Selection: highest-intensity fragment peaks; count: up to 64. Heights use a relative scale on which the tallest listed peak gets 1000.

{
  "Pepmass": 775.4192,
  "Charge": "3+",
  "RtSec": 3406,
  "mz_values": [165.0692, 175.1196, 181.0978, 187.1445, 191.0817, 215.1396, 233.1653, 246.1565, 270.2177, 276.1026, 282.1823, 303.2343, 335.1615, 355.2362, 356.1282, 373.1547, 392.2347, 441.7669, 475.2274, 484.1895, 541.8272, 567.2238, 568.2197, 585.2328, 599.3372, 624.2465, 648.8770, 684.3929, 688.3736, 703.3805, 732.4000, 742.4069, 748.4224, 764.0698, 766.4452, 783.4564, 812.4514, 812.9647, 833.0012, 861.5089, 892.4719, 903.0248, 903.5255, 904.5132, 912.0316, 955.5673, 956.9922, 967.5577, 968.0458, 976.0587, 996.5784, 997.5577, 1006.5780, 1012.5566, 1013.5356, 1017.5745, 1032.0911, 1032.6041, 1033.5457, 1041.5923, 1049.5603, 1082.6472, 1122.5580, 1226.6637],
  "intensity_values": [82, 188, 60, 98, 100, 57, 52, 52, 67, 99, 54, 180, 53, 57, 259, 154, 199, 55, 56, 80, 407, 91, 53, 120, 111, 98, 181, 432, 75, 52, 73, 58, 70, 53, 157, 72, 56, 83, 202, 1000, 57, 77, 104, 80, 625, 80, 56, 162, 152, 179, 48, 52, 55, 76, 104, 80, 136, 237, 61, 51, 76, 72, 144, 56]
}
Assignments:
y1 +R	175.1196
y7	783.4564
y7++	392.2347
y8++ +V	441.7669
y10 +SL	1082.6472
y10++	541.8272
y11++ +D	599.3372
y12++ +V	648.8770
y13++ +A	684.3929
y15++ +IK[Propionyl]	833.0012
y16++ +G	861.5089
y17++ +T	912.0316
y18++ +Q	976.0587
y7-NH3	766.4452
y17-H2O++	903.0248
y17-NH3++	903.5255
y18-NH3++	967.5577
b3-H2O	356.1282
b4-H2O	484.1895
b5-H2O	585.2328
internal-M[Oxidation]Q	276.1026
internal-GIK[Propionyl]	355.2362
internal-PM[Oxidation]Q	373.1547
Sequence: EPM[Oxidation]QTGIK[Propionyl]AVDSLVPIGRGQR
How sure: 85%
Mods: oxidation on M3 and propionylation on K8 | Monoisotopic mass: 2323.2318 Da | Error: +1.7 ppm | Bonds covered: 11 of 20 | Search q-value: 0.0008 | Measured neutral mass: 2323.236 Da

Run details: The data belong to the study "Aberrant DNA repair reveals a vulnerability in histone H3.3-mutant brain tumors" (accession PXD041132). Sample source (organism): Homo sapiens. Conditions of this sample: strain: U2OS; material: cells (histone gel bands from total extract). The protease used was trypsin. Note that the data were acquired on Q Exactive HF with HCD fragmentation.